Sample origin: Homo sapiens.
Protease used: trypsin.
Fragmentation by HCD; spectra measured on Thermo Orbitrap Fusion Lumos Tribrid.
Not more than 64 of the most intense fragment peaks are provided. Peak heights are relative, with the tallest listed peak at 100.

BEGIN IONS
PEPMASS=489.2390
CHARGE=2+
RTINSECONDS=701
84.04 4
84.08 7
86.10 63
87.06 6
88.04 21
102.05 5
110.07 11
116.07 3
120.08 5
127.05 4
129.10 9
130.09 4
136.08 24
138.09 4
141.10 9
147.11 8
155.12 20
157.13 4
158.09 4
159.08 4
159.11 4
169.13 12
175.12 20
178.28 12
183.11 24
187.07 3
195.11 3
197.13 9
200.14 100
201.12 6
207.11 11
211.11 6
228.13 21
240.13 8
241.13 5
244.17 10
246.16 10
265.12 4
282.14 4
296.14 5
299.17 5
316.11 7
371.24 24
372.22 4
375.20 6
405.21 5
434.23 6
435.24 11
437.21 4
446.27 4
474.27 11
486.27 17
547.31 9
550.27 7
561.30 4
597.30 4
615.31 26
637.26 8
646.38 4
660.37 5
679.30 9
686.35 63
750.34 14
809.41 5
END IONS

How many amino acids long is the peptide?
The peptide is 8 residues long.

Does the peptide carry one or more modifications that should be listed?
Yes. On the peptide: oxidation on M7.

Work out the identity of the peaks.
84.04 = imm E-H2O, 86.10 = imm L/I, 87.06 = a1, 88.04 = imm D, 102.05 = imm E, 158.09 = y1-NH3, 175.12 = y1, 200.14 = a2, 211.11 = b2-NH3, 228.13 = b2, 282.14 = b3-NH3, 299.17 = b3, 316.11 = int AED, 371.24 = y3-CH4SO, 435.24 = y3, 486.27 = y4-CH4SO, 550.27 = y4, 615.31 = y5-CH4SO, 679.30 = y5, 686.35 = y6-CH4SO, 750.34 = y6

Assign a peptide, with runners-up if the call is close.
1. NLAEDIM[+15.9949]R, 0.99

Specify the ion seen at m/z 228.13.
Ion: b2. m/z: 228.13. Corresponds to the first 2 residues (NL), charge 1+.